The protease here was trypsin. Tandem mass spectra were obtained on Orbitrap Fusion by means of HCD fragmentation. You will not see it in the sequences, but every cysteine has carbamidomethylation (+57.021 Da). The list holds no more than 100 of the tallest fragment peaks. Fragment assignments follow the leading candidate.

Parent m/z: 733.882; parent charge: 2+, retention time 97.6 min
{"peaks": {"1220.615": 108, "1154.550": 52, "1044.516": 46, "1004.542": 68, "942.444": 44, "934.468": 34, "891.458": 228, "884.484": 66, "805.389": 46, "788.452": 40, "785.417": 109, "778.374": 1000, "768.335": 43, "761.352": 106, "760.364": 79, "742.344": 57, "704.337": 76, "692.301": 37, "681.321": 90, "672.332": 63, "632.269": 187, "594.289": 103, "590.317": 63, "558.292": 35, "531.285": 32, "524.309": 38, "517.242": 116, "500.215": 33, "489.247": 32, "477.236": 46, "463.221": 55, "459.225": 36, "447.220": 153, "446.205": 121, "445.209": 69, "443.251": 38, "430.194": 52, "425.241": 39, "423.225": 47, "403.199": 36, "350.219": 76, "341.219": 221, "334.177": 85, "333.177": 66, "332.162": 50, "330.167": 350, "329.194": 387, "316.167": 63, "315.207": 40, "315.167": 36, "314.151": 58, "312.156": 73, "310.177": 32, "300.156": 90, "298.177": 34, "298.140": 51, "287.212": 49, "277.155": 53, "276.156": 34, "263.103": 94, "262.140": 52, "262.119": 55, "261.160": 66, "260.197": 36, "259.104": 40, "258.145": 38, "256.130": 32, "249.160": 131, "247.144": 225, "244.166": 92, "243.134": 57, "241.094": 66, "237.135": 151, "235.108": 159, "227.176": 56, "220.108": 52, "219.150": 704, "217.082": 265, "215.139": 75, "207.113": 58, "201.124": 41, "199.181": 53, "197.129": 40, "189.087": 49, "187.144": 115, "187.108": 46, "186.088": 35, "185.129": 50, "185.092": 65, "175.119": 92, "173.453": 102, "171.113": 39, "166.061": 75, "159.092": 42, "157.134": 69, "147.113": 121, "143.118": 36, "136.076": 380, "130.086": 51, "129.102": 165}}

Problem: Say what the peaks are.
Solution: y1 +K = 147.113; y2 +D = 262.140; y3 +A = 333.177; y4 +N = 447.220; y5 +F = 594.289; y6 +S = 681.321; y7 +P = 778.374; y8 +L = 891.458; y9 +L = 1004.542; y11 +SE = 1220.615; b2 +FV = 247.144; b3 +S = 334.177; b4 +E = 463.221; y1-H2O = 129.102; y1-NH3 = 130.086; y3-H2O = 315.167; y4-NH3 = 430.194; y6-H2O^2 = 332.162; y7-H2O = 760.364; y7-NH3 = 761.352; b3-H2O = 316.167; b4-H2O = 445.209; b5-H2O = 558.292; a2 = 219.150; int. LPS = 298.177; int. SEL-H2O = 312.156; int. SEL = 330.167; int. SELL = 443.251; int. PSFN = 446.205; int. PSFNA = 517.242; int. PSFNAD = 632.269

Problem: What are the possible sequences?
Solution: FVSELLPSFNADK 0.99

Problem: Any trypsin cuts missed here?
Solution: No, none.

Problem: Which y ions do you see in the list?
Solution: y1, y2, y3, y4, y5, y6, y7, y8, y9 and y11.